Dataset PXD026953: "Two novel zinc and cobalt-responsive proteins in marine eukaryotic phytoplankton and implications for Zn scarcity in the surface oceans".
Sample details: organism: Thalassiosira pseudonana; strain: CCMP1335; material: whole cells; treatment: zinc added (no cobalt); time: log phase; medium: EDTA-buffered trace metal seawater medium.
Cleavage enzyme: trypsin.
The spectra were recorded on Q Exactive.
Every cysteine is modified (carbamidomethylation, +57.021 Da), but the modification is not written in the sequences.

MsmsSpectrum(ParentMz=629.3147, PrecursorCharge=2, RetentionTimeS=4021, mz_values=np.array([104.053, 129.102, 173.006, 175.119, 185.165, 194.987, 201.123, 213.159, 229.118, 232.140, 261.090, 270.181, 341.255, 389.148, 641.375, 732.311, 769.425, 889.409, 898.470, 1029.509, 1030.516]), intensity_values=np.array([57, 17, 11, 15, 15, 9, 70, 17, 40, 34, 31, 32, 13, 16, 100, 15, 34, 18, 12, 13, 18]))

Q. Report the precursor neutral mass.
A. 1256.615 Da, obtained as 2 × (m/z − 1.00728).

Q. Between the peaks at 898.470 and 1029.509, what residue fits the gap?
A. The gap amounts to 131.039; the matching residue is methionine (M) at residue mass 131.040.

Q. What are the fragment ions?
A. 175.119 is y1+ | 232.140 is y2+ | 641.375 is y6+ | 769.425 is y7+ | 898.470 is y8+ | 1029.509 is y9+ | 229.118 is b2+ | 201.123 is a2+ | 261.090 is internal-ME | 389.148 is internal-MEQ | 104.053 is imm M

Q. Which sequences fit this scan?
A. EVMEQPQAIGR
Estimated confidence: very high, 99%

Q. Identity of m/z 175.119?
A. m/z 175.119 represents y1+, namely the last residue (R), charge 1+.

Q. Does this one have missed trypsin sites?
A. Missed cleavages: none.